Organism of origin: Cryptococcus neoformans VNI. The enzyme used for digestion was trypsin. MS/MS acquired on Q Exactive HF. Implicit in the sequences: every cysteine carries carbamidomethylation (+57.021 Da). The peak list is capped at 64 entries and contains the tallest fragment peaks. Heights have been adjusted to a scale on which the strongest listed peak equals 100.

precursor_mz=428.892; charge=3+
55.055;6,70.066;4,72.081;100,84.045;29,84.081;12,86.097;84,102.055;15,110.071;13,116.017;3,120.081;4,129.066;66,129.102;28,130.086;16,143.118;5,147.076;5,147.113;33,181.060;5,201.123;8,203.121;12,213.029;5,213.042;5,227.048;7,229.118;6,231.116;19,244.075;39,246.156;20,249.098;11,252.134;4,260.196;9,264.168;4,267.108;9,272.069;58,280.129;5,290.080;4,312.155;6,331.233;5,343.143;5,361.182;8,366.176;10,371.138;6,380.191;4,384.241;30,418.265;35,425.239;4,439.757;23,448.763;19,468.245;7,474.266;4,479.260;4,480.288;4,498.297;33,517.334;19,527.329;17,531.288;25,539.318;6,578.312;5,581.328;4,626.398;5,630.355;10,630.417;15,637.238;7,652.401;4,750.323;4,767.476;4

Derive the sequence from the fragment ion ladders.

Converting the precursor at m/z 428.892 (3+) to neutral mass gives 1283.654 Da.

Reading the y ions from the C-terminus, with water plus a proton (19.018) as the start:
y1 147.113: +128.095 = K
y2 260.196: +113.083 = L/I
y3 331.233: +71.037 = A
y4 418.265: +87.032 = S
y5 517.334: +99.069 = V
y6 630.417: +113.083 = L/I
y7 767.476: +137.059 = H
Remainder from the last y ion to MH+: 517.19 = an open gap

These singly charged ions give only part of the sequence: [517.19]HLVSALK. Read L as L or I.

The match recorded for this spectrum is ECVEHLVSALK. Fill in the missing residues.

517.19: EC[+57.0215]VE, 517.184 by calculation
Total: 1283.654 Da calculated, 1283.654 Da from the precursor.

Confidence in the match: 99%
Ions assigned: 72.081 -> imm V | 84.045 -> imm E-H2O | 84.081 -> imm K-NH3 | 86.097 -> imm L/I | 102.055 -> a1 | 110.071 -> imm H | 129.102 -> y1-H2O | 130.086 -> y1-NH3 | 147.113 -> y1 | 201.123 -> y4-NH3++ | 229.118 -> internal VE | 249.098 -> internal EH-H2O | 260.196 -> y2 | 267.108 -> internal EH | 272.069 -> b2-H2O | 290.080 -> b2 | 331.233 -> y3 | 366.176 -> internal VEH | 371.138 -> b3-H2O | 380.191 -> internal EHL | 384.241 -> y7++ | 418.265 -> y4 | 439.757 -> y8-H2O++ | 448.763 -> y8++ | 479.260 -> internal VEHL | 498.297 -> y9++ | 517.334 -> y5 | 578.312 -> y10++ | 630.417 -> y6 | 637.238 -> b5-H2O | 750.323 -> b6-H2O | 767.476 -> y7